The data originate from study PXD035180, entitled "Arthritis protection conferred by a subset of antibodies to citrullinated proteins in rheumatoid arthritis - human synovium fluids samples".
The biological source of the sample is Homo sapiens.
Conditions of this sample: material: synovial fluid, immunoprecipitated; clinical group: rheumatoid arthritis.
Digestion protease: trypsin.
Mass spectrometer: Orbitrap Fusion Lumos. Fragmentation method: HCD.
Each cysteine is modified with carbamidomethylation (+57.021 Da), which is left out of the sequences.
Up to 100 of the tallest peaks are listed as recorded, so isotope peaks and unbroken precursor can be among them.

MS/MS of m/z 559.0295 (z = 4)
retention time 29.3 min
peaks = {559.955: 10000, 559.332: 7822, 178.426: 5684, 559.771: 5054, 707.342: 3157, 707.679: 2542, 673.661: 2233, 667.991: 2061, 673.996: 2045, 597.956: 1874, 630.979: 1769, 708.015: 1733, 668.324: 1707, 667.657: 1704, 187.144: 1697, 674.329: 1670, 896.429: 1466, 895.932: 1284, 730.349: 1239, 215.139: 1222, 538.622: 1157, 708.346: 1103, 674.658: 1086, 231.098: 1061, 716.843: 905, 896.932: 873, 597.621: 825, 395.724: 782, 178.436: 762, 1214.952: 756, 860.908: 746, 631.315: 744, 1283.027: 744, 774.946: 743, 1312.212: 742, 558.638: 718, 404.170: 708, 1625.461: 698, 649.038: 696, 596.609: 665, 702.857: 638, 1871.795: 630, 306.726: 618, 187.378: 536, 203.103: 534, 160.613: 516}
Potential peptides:
1. ITEVALM(ox)GHLSCDTKEERK, 90%
Mods: oxidation on M7
Precursor mass error: +0.5 ppm
Share of listed intensity explained: 32%
Backbone bonds with an ion: 5 of 18
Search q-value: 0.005
Ion assignments: a2 at 187.14; b2 at 215.14; y6++ at 395.72; y15+++ at 597.62; y17+++ at 673.66; y17+++ 13C at 674.00; y17+++ 13C2 at 674.33; y17+++ 13C3 at 674.66; y18+++ at 707.34; y18+++ 13C at 707.68; y18+++ 13C2 at 708.02; y18+++ 13C3 at 708.35; y12++ at 730.35; y15++ at 895.93; y15++ 13C at 896.43; y15++ 13C2 at 896.93